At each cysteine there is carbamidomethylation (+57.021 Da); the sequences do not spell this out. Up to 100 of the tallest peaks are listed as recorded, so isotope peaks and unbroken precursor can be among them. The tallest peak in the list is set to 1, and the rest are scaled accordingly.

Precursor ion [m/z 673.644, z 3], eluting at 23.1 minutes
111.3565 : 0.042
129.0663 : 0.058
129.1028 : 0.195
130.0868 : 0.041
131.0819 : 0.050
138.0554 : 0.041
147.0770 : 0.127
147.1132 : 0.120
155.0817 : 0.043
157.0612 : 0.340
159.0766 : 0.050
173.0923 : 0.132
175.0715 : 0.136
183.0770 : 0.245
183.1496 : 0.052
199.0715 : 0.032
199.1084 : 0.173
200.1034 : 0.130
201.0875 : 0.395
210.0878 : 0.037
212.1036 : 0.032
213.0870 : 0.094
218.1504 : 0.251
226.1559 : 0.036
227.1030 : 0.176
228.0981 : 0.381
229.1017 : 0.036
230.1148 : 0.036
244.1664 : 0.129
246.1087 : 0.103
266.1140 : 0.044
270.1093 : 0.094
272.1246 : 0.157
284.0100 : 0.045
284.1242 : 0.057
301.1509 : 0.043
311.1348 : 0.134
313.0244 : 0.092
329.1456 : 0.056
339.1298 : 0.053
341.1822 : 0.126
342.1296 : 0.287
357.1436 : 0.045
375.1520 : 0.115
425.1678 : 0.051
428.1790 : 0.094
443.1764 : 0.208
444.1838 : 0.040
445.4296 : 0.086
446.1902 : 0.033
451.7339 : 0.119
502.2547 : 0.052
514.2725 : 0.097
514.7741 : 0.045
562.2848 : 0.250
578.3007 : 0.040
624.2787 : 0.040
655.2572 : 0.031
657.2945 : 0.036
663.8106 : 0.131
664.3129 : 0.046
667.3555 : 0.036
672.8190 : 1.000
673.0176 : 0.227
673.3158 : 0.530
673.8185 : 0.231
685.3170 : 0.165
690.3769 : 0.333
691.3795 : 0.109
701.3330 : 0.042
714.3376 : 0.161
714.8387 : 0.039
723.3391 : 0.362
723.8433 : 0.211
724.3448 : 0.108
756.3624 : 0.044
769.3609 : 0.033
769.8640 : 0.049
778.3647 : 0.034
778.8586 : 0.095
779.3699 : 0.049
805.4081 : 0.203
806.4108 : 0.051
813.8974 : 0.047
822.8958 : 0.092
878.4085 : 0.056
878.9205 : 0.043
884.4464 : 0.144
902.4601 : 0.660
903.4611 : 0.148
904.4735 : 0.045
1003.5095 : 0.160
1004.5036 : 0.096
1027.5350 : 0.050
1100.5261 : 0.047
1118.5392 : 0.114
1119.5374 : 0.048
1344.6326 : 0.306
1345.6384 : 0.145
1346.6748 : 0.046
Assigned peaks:
m/z 147.11: y1 +K
m/z 218.15: y2 +A
m/z 562.28: y6
m/z 690.38: y7 +K
m/z 805.41: y8 +N[Deamidated]
m/z 902.46: y9 +P
m/z 451.73: y9++
m/z 1003.51: y10 +T
m/z 502.25: y10++
m/z 1118.54: y11 +D
m/z 1344.63: y13 +PE
m/z 723.34: y14++ +T
m/z 822.90: y16++ +AQ
m/z 175.07: b2 +SS
m/z 246.11: b3 +A
m/z 375.15: b4 +E
m/z 446.19: b5 +A
m/z 129.10: y1-H2O
m/z 130.09: y1-NH3
m/z 884.45: y9-H2O
m/z 1100.53: y11-H2O
m/z 663.81: y13-H2O++
m/z 714.34: y14-H2O++
m/z 778.36: y15-H2O++
m/z 778.86: y15-NH3++
m/z 878.41: y17-H2O++
m/z 157.06: b2-H2O
m/z 228.10: b3-H2O
m/z 357.14: b4-H2O
m/z 428.18: b5-H2O
m/z 147.08: a2
m/z 129.07: int(GA)
m/z 131.08: int(SA-CO)
m/z 159.08: int(SA)
m/z 173.09: int(AE-CO)
m/z 183.08: int(AE-H2O)
m/z 199.11: int(TP)
m/z 200.10: int(AQ)
m/z 201.09: int(AE)
m/z 212.10: int(QT-H2O)
m/z 213.09: int(PN[Deamidated])
m/z 227.10: int(PE)
m/z 230.11: int(QT)
m/z 272.12: int(AEA)
m/z 301.15: int(AQT)
m/z 311.13: int(EAQ-H2O)
m/z 329.15: int(EAQ)
m/z 341.18: int(PN[Deamidated]K)
m/z 342.13: int(PED)
m/z 443.18: int(TPED)
m/z 655.26: int(PEDTPN[Deamidated])
m/z 229.10: b3-H2O M+1
m/z 444.18: int(TPED) M+1
m/z 664.31: y13-H2O++ M+1
m/z 691.38: y7 M+1
m/z 714.84: y14-H2O++ M+1
m/z 723.84: y14++ M+1
m/z 724.34: y14++ M+2
m/z 806.41: y8 M+1
m/z 903.46: y9 M+1
m/z 1119.54: y11 M+1
m/z 1345.64: y13 M+1
Candidate: SSAEAQTPEDTPN[Deamidated]KSGAEAK (prob. 99%)
PTMs: deamidation on N13
Elemental formula: C81H131N23O37
Calculated mass: 2017.9076 Da
Protein: Trans-Golgi network integral membrane protein 2 (TGOLN2, O43493)
Location: 70-89
Taxon: Homo sapiens

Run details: Biological source: Homo sapiens. Digested with trypsin. The spectra were recorded with HCD fragmentation.